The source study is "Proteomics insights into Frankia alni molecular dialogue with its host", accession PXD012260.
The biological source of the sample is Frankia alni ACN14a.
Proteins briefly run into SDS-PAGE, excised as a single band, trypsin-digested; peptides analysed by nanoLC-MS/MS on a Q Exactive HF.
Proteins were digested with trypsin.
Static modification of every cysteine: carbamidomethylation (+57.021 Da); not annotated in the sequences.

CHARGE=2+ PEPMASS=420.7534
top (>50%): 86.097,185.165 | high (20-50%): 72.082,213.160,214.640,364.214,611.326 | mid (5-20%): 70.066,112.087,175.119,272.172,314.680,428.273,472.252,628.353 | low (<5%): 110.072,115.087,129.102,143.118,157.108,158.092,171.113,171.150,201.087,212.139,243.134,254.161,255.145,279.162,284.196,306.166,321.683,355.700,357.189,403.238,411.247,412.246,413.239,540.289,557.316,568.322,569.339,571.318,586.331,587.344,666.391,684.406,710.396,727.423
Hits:
1. VIAERPR 65%
2. VIEARPR 5%
3. IVEARPR 5%
Two adjacent residues could be the other way round.
Explained peaks (first sequence): 70.066 -> immonium P, 72.082 -> immonium V, 86.097 -> immonium L/I, 112.087 -> immonium R-NH3, 157.108 -> y1-H2O, 158.092 -> y1-NH3, 175.119 -> y1, 185.165 -> a2, 201.087 -> internal AE, 213.160 -> b2, 254.161 -> y2-H2O, 255.145 -> y2-NH3, 272.172 -> y2, 279.162 -> y4++, 284.196 -> b3, 306.166 -> y5-NH3++, 314.680 -> y5++, 357.189 -> internal AER, 411.247 -> y3-NH3, 412.246 -> precursor-NH3++, 413.239 -> b4, 428.273 -> y3, 540.289 -> y4-NH3, 557.316 -> y4, 569.339 -> b5, 611.326 -> y5-NH3, 628.353 -> y5, 666.391 -> b6